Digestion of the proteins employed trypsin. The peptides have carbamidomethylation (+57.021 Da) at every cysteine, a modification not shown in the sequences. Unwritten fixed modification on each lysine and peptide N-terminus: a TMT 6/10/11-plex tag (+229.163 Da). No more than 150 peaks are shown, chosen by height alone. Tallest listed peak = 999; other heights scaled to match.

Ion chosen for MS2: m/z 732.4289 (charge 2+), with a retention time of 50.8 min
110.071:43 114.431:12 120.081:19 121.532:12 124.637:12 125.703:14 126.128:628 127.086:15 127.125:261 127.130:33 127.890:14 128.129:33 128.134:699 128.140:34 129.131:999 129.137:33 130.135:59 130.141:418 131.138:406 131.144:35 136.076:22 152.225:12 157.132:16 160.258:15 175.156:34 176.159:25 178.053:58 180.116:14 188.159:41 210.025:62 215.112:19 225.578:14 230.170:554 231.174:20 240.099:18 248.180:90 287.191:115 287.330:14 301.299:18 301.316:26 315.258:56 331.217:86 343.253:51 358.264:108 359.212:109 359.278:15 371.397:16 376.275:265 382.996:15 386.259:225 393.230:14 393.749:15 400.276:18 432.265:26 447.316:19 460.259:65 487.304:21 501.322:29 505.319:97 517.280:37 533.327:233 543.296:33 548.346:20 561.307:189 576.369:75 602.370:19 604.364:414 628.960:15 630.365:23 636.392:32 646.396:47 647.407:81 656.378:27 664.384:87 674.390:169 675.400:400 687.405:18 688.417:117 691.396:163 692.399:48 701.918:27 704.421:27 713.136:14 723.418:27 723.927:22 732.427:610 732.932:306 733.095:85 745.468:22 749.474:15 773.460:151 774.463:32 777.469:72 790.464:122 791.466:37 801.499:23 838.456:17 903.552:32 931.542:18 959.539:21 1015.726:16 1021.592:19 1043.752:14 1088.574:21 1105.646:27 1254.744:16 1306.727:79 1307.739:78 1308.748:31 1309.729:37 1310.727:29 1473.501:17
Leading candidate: ETTIVWEK (firm)
Modified residues: only the fixed ones; Calculated mass: 1462.8437 Da; Mass error: -0.3 ppm; Backbone bonds with an ion: 7 of 7; Precursor neutral mass: 1462.843 Da; Residues the ladder does not order: none
Marked peaks: tag reporter at 126.128; tag reporter at 127.125; tag reporter at 127.130; tag reporter at 128.129; tag reporter at 128.134; tag reporter at 128.140; tag reporter at 129.131; tag reporter at 129.137; tag reporter at 130.135; tag reporter at 130.141; tag reporter at 131.138; tag reporter at 131.144; tag ion at 230.170; tag ion iso1 at 231.174; a1 at 331.217; y1-H2O at 358.264; b1 at 359.212; y1 at 376.275; a2 at 432.265; b2 at 460.259; y2-H2O at 487.304; y2 at 505.319; b3-H2O at 543.296; b3 at 561.307; a4 at 646.396; b4-H2O at 656.378; b4 at 674.390; y3 at 691.396; y3 iso1 at 692.399; precursor-H2O^2 at 723.418; precursor^2 at 732.427; precursor^2 iso1 at 732.932; a5 at 745.468; b5 at 773.460; b5 iso1 at 774.463; y4 at 790.464; y4 iso1 at 791.466; y5 at 903.552; a6 at 931.542; b6 at 959.539; b7 at 1088.574; y7 at 1105.646